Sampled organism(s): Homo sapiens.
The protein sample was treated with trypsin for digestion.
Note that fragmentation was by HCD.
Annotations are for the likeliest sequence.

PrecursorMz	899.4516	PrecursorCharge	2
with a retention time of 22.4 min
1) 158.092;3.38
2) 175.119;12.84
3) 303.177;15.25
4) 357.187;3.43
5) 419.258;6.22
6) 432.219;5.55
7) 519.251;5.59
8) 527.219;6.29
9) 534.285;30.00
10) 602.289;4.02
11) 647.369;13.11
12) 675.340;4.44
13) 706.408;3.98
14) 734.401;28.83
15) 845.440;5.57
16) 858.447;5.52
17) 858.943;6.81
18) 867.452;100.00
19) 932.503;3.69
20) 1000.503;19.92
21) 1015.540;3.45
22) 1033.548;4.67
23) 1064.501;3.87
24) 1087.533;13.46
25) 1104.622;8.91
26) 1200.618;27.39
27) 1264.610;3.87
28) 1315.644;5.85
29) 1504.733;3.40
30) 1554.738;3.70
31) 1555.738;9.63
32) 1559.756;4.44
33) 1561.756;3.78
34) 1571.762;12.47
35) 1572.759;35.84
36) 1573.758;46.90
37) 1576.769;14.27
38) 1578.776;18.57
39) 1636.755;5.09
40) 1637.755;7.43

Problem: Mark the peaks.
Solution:
y1 175.119
y3 303.177
y4 432.219
y5 519.251
y10 1064.501
y12 1264.610
b1 419.258
b2 534.285
b3 647.369
b4 734.401
b6 932.503
b7 1033.548
y1-NH3 158.092
y6-CH4SO 602.289
y10-CH4SO 1000.503
y11-CH4SO 1087.533
y12-CH4SO 1200.618
y13-CH4SO 1315.644
b7-H2O 1015.540
a4 706.408
prec-CH4SO++ 867.452

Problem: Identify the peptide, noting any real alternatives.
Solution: (tmtpro)-NDLSPTTVM(ox)SEGAR, very high

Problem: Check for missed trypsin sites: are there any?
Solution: Zero.

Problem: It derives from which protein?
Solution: Flavin reductase (NADPH) (BLVRB, P30043), residues 79 to 92.